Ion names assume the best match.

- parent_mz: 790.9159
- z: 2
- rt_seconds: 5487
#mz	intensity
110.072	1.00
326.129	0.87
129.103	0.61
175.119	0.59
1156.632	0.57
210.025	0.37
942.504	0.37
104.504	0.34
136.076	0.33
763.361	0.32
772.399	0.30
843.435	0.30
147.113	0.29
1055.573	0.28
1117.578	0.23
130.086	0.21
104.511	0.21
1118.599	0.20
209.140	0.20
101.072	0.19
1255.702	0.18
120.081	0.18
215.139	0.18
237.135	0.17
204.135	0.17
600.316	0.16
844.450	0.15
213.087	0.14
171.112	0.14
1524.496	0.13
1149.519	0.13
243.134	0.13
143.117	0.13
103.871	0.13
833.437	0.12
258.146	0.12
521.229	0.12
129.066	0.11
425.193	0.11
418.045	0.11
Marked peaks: 175.119 -> y1 | 600.316 -> y5 | 772.399 -> y7 | 843.435 -> y8 | 942.504 -> y9 | 1055.573 -> y10 | 1156.632 -> y11 | 1255.702 -> y12 | 326.129 -> b3 | 425.193 -> b4 | 143.117 -> internal-VA-CO | 171.112 -> internal-VA | 209.140 -> internal-HV-CO | 215.139 -> internal-TI | 237.135 -> internal-HV | 101.072 -> Imm-Q | 110.072 -> Imm-H
ID: MGHVTIVAATPEQAR (confidence 99%)
PTMs: none; Elemental formula: C67H113N21O21S; Calculated monoisotopic mass: 1579.8141 Da; Explained intensity: 54%; Bond coverage: 8 of 14; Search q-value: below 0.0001; From protein: N5-carboxyaminoimidazole ribonucleotide synthase (purK, A0ABR4R8L6); Taxon: Bordetella bronchiseptica; Residues whose order the peaks leave open: M1-H3, A9-T10, P11-A14

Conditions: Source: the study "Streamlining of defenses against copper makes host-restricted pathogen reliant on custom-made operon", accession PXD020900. Source organism: Bordetella bronchiseptica. The protease here was trypsin. Instrument = Q Exactive.